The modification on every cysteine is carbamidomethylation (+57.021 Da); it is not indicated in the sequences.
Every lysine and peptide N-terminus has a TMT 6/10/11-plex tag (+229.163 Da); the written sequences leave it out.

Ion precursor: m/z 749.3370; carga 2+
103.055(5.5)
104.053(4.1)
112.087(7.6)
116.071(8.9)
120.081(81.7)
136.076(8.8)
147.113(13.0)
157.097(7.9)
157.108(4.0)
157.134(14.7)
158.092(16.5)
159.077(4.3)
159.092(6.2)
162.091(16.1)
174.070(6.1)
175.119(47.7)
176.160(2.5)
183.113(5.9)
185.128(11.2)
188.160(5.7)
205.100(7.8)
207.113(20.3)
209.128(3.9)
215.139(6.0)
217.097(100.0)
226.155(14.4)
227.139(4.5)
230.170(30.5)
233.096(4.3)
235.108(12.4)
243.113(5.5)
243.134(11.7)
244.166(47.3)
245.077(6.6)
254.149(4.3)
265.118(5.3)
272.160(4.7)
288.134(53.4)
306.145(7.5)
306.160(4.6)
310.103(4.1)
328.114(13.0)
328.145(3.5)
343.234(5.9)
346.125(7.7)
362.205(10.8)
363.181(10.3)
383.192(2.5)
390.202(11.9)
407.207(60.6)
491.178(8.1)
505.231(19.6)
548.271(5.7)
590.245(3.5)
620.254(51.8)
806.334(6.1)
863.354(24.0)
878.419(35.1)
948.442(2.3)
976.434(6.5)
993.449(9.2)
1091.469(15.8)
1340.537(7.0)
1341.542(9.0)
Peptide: CDDWGLDTMR
P(correct): 0.99
Modifications: only the fixed ones | Formula: C59[13C]4H97N16[15N]O21S2 | Theoretical neutral mass: 1496.6591 Da | Precursor error: +0.2 ppm | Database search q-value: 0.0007 | Species: Mus musculus
Labelled peaks: imm(M) 104.053; imm(R-NH3) 112.087; y1-H2O 157.108; y1-NH3 158.092; imm(W) 159.092; y1 175.119; tag ion 230.170; y2 306.160; a1 362.205; b1 390.202; y3 407.207; b2 505.231; b3 620.254; b4 806.334; b5 863.354; y7 878.419; a6 948.442; b6 976.434; y8 993.449; b7 1091.469

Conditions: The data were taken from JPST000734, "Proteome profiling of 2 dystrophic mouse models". Taxon: Mus musculus. Experimental condition: strain: C57BL/6 background; material: tibialis anterior muscle; health: mixed: healthy and Duchenne muscular dystrophy models; multiplexed genotypes: wild type, mdx, mdx52 (3 mice each); fraction: IEF fraction 07. Digest: trypsin. The mass spectrometer used was Q Exactive, with HCD as the fragmentation method.